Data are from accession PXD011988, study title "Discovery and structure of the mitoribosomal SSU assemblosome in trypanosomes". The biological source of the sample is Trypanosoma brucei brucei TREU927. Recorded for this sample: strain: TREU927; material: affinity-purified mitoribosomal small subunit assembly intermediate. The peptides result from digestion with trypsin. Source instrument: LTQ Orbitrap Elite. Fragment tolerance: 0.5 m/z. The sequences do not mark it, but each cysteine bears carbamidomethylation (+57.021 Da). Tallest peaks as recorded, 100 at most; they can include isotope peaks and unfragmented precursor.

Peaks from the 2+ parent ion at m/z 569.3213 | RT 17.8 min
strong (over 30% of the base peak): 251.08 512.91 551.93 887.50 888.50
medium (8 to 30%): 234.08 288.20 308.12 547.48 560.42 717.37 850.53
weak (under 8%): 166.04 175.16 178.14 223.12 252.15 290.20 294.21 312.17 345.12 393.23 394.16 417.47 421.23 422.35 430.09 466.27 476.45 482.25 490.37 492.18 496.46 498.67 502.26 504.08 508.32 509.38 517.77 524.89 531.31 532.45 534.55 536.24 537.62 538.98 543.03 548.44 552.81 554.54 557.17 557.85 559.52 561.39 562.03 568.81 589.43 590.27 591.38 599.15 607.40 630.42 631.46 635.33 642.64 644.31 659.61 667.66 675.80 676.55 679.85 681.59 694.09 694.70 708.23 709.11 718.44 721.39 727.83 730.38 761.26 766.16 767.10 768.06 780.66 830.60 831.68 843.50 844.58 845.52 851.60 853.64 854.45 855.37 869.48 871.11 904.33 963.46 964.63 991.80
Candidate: IHGLSVNEIR
Est. probability: 99%
Other contenders: -
Formula: C49H84N16O15 | Monoisotopic mass: 1136.6302 Da | Backbone bonds with an ion: 8 of 9 | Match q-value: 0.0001 | From protein: GTP-binding protein, putative (Tb07.29D18.100, Q57TZ4)
What each peak is:
288.20,y(2)
531.31,y(4)
630.42,y(5)
717.37,y(6)
830.60,y(7)
887.50,y(8)
512.91,y(9)(2+)
251.08,b(2)
308.12,b(3)
421.23,b(4)
508.32,b(5)
607.40,b(6)
850.53,b(8)
963.46,b(9)
234.08,b(2)-NH3
223.12,a(2)
393.23,a(4)
560.42,prec-H2O(2+)
422.35,b(4) isotope
532.45,y(4) isotope
631.46,y(5) isotope
718.44,y(6) isotope
831.68,y(7) isotope
851.60,b(8) isotope
888.50,y(8) isotope
964.63,b(9) isotope